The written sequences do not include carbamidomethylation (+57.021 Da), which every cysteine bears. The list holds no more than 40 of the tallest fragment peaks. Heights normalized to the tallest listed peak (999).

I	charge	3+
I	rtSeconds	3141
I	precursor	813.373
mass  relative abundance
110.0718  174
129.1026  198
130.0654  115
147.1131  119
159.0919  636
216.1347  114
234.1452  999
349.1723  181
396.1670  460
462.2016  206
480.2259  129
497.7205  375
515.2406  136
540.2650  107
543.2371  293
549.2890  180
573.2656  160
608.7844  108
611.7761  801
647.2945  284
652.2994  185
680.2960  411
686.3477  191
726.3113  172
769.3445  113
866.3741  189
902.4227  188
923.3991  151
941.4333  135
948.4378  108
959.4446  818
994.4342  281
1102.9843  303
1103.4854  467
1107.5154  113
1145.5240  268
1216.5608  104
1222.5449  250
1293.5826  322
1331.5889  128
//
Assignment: [-17.0265]-QFHFHWGAIDAWGSEHTVDSK - 99%
Mods: cyclisation to pyroglutamate on the N-terminus; Molecular formula: C113H148N30O32; Calculated monoisotopic mass: 2437.0876 Da; Bond coverage: 16 of 20; From protein: Carbonic anhydrase 5B, mitochondrial (CA5B, Q9Y2D0); Observed mass: 2437.097 Da; Order not shown by the fragments: Q1-H3, S14-E15, T17-V18
Fragment matches:
mz,ion
110.0718,immonium H
129.1026,y1-H2O
147.1131,y1
159.0919,immonium W
216.1347,y2-H2O
234.1452,y2
349.1723,y3
396.1670,b3
462.2016,b7(2+)
480.2259,y9(2+)
497.7205,b8(2+)
515.2406,a4
543.2371,b4
549.2890,y5
573.2656,y10(2+)
608.7844,y11(2+)
611.7761,b10(2+)
647.2945,b11(2+)
652.2994,a5
680.2960,b5
686.3477,y6
866.3741,b6
902.4227,y8
923.3991,b7
941.4333,y9-H2O
948.4378,y17(2+)
959.4446,y9
994.4342,b8
1102.9843,b19(2+)
1103.4854,b19(2+)+i
1107.5154,b9
1145.5240,y10
1216.5608,y11
1222.5449,b10
1293.5826,b11
1331.5889,y12

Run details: The sample was sourced from Homo sapiens. Proteolysis was carried out with trypsin. Method used for fragmentation: HCD.